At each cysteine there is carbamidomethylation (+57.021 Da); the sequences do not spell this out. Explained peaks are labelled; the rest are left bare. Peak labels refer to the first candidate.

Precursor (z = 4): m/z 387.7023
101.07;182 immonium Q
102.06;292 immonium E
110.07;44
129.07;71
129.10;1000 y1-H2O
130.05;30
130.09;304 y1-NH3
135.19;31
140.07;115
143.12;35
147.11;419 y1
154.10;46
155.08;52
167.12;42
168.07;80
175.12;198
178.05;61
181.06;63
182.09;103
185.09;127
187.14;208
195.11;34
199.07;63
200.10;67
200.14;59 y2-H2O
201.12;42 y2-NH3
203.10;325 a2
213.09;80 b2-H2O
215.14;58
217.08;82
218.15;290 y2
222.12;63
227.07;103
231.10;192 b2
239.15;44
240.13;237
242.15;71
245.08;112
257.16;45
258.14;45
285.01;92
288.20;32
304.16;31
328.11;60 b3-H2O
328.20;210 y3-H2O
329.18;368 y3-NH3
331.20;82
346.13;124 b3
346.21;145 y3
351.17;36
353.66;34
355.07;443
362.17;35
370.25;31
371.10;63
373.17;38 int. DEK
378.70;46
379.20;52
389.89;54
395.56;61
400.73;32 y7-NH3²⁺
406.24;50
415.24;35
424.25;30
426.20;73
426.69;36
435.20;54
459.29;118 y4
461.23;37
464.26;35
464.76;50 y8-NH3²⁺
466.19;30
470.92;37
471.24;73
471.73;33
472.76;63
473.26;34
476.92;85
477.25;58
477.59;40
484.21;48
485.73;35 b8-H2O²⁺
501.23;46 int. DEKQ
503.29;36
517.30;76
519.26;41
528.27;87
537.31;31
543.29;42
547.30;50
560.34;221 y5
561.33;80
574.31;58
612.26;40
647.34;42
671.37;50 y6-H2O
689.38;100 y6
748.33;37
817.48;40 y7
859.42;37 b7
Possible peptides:
1) TEDEKQKETIQAK [99%]
Mods: none | Backbone bonds with an ion: 9 of 12 | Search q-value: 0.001 | Precursor neutral mass: 1546.780 Da | Order taken from the database: T1-E2, E4-Q6

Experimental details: The digest was prepared with trypsin. Run on Q Exactive, fragmented with HCD.